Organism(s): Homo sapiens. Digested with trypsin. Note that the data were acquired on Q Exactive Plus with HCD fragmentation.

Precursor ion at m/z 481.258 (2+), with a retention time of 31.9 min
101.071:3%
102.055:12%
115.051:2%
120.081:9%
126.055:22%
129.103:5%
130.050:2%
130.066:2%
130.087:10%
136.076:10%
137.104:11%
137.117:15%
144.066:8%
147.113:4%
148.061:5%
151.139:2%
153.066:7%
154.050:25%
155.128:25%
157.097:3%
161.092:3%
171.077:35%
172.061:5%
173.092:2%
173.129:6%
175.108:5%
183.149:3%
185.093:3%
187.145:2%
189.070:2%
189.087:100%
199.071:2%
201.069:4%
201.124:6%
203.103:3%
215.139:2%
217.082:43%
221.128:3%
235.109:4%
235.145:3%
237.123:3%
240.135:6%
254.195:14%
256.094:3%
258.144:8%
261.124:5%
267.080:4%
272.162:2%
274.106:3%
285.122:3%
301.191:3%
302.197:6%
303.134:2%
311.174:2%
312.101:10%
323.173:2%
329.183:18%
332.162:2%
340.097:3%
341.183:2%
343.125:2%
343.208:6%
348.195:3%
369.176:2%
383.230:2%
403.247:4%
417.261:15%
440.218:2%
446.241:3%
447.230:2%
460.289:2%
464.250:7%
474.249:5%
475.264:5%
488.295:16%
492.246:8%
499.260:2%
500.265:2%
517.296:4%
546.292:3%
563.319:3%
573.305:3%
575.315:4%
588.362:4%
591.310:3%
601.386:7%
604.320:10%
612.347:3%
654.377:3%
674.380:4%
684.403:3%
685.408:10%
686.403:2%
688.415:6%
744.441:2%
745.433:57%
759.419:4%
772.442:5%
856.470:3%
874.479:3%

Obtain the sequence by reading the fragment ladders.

The precursor has m/z 481.258 and charge 2+, which gives a neutral mass of 960.501 Da.

y ions, from the C-terminus, starting at water plus a proton (19.018):
y1 155.128: +136.110 = K(+8.01)
y2 254.195: +99.067 = V
y3 417.261: +163.066 = Y
y4 488.295: +71.034 = A
y5 601.386: +113.091 = L/I
y6 688.415: +87.029 = S
y7 745.433: +57.018 = G
y8 874.479: +129.046 = E
Gap from the last y ion to MH+: 87.03 = S

b-ion ladder, read starting at the N-terminus, from a single proton (1.007):
b2 217.082: +216.075 = a gap that may be C + L/I, or D + T, or E + S (this step gives no order)
b3 274.106: +57.024 = G

For the matched peptide, SEGSLAYVK[Label:13C(6)15N(2)], the calculated mass is 960.501 Da. The ladders do not distinguish L from I.

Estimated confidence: 0.99
Assignments: 102.055 is immonium E; 136.076 is immonium Y; 137.117 is y1-H2O; 155.128 is y1; 173.129 is internal SL-CO; 189.087 is a2; 199.071 is b2-H2O; 201.124 is internal SL; 217.082 is b2; 235.109 is internal AY; 240.135 is internal GSL-H2O; 254.195 is y2; 256.094 is b3-H2O; 258.144 is internal GSL; 272.162 is internal SLA; 274.106 is b3; 301.191 is y5²⁺; 329.183 is internal GSLA; 343.125 is b4-H2O; 348.195 is internal LAY; 417.261 is y3; 488.295 is y4; 601.386 is y5; 688.415 is y6; 745.433 is y7; 856.470 is y8-H2O; 874.479 is y8